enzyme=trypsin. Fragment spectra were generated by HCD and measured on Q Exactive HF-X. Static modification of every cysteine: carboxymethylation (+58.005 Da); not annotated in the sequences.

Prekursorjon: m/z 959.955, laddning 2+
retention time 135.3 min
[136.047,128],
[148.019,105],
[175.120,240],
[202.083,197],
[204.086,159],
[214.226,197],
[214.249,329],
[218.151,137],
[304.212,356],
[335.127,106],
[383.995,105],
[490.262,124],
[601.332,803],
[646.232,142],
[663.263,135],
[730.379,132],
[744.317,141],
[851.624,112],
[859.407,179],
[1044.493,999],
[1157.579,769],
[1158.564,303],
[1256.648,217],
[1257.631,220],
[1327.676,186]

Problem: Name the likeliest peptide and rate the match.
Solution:
- SNSSSEAVLGQEEPSAQAK	0.99

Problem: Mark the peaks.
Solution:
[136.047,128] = ?,
[148.019,105] = ?,
[175.120,240] = ?,
[202.083,197] = b2,
[204.086,159] = ?,
[214.226,197] = ?,
[214.249,329] = ?,
[218.151,137] = y2,
[304.212,356] = ?,
[335.127,106] = ?,
[383.995,105] = ?,
[490.262,124] = ?,
[601.332,803] = y6,
[646.232,142] = b7-NH3,
[663.263,135] = b7,
[730.379,132] = y7,
[744.317,141] = b8-H2O,
[851.624,112] = ?,
[859.407,179] = y8,
[1044.493,999] = y10,
[1157.579,769] = y11,
[1158.564,303] = ?,
[1256.648,217] = y12,
[1257.631,220] = ?,
[1327.676,186] = y13

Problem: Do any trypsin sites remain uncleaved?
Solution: Zero.

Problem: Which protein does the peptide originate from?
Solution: Rab11 family-interacting protein 5 (RAB11FIP5, A0A2R8PJW7, Callithrix jacchus), residues 393 to 411.

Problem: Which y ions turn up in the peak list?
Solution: y2, y6, y7, y8, y10, y11, y12 and y13.

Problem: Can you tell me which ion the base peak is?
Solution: Ion y10 is the peak at m/z 1044.493: the last 10 residues (GQEEPSAQAK), charge 1+.